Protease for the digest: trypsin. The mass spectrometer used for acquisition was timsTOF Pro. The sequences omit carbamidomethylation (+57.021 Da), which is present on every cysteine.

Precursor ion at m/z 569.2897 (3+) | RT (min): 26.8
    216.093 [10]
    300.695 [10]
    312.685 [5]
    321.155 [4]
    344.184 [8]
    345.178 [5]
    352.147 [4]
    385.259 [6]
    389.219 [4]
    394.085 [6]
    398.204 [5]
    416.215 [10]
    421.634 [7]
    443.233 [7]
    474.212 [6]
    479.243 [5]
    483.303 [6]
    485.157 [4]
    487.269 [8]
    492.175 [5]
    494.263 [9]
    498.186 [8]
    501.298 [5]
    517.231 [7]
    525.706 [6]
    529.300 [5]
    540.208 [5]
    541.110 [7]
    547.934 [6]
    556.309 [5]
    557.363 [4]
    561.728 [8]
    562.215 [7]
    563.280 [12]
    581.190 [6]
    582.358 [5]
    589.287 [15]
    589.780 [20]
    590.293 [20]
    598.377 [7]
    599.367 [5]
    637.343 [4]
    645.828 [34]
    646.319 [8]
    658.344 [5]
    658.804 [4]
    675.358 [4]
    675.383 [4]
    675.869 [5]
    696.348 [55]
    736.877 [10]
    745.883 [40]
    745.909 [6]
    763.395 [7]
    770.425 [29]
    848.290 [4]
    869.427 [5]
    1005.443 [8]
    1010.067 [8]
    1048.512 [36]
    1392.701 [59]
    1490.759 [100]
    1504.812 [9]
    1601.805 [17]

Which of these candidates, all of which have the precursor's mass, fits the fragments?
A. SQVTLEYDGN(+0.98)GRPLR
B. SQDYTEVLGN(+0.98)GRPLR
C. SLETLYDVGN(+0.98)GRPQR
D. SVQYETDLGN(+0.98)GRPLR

SQVTLEYDGN(+0.98)GRPLR, labeled A.

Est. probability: 95%
Peak annotations:
TLE internal	344.184
y3	385.259
b4-H2O	398.204
b4	416.215
y8++	443.233
b5	529.300
precursor-H2O+++	563.280
y10++	589.287
y5	598.377
y11++	645.828
b6	658.344
y12++	696.348
y13-H2O++	736.877
y13++	745.883
y7	770.425
y9	1048.512
y13	1490.759
y14-NH3	1601.805